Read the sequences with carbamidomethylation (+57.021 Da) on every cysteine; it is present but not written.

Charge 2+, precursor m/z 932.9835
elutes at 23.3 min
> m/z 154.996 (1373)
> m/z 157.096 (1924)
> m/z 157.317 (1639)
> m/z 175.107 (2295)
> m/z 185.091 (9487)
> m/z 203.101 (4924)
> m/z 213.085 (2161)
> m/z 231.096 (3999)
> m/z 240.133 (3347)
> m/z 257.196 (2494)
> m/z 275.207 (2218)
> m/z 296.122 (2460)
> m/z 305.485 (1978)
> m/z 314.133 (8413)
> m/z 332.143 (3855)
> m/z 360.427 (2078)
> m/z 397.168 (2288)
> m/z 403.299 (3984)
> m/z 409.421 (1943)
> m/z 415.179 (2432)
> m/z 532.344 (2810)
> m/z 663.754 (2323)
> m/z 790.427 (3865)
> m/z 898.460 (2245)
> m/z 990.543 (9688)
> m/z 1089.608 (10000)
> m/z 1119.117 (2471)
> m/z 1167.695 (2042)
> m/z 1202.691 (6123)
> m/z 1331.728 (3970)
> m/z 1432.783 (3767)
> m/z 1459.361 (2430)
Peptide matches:
- TTETTEIVTVEEEKKK [almost certain, 99%]
Modified residues: none
Theoretical neutral mass: 1863.9677 Da
Share of listed intensity explained: 74%
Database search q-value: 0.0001
From protein: Tetratricopeptide repeat protein (Fjoh_1846, A5FIT8)
Protein positions: 454-469
Organism: Flavobacterium johnsoniae
Precursor neutral mass: 1863.952 Da
Stretches of unproven order: T9-V10
Peak labels: 275.207 [y2] | 403.299 [y3] | 532.344 [y4] | 790.427 [y6] | 990.543 [y8] | 1089.608 [y9] | 1202.691 [y10] | 1331.728 [y11] | 1432.783 [y12] | 203.101 [b2] | 332.143 [b3] | 257.196 [y2-H2O] | 185.091 [b2-H2O] | 314.133 [b3-H2O] | 415.179 [b4-H2O] | 175.107 [a2] | 213.085 [int TE-H2O] | 231.096 [int TE]

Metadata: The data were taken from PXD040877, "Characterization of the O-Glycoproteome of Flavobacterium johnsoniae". The sample was prepared from Flavobacterium johnsoniae UW101. Sample conditions: strain: UW101; material: soluble fraction; extract: SDS-PAGE gel bands, trypsin digest. Enzyme used for proteolysis: trypsin. Data acquired on Orbitrap Fusion Lumos.